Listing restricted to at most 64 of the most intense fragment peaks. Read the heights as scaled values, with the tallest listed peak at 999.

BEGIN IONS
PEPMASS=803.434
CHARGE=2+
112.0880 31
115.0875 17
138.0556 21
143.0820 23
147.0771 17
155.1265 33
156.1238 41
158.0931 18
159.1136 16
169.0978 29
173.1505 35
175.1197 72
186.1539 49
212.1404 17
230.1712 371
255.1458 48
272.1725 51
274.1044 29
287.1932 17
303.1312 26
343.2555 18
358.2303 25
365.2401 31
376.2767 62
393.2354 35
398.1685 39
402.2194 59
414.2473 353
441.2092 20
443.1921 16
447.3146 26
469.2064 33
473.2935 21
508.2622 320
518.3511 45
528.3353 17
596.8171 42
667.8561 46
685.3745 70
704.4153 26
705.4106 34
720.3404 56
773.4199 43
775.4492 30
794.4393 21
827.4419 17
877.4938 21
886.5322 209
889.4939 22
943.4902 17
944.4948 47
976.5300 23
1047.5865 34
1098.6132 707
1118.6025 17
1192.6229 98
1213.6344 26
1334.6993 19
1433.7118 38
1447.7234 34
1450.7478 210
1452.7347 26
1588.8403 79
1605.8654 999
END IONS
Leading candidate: [TMT6plex]-YDPDK[TMT6plex]DAAPR, very high
Mods: a TMT 6/10/11-plex tag on the N-terminus and a TMT 6/10/11-plex tag on K5
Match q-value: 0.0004
Protein match: Succinate dehydrogenase iron-sulfur subunit (sdhB, Q0K8G0)
Protein's organism: Cupriavidus necator
Observed mass: 1604.853 Da
Interpreted peaks: imm(R-NH3) (112.09); internal AA-CO (115.09); internal AA (143.08); y1-NH3 (158.09); internal AP (169.10); y1 (175.12); tag ion (230.17); y2-NH3 (255.15); y2 (272.17); a1 (365.24); b1 (393.24); y4 (414.25); internal DK[TMT6plex] (473.29); b2 (508.26); b6²⁺ (596.82); b8²⁺ (667.86); internal DPDK[TMT6plex] (685.37); b4 (720.34); prec-H2O²⁺ (794.44); y6 (886.53); y8 (1098.61); b6 (1192.62); y9 (1213.63); b8 (1334.70); prec (1605.87)

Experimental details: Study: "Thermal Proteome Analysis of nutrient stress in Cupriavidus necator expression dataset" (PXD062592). In terms of species, the sample is from Cupriavidus necator H16. Conditions of this sample: strain: H16; material: cells. Digestion was done with trypsin. Tandem mass spectra were obtained on Q Exactive. Processing: isotope clusters collapsed and converted to charge 1; other peaks left as measured.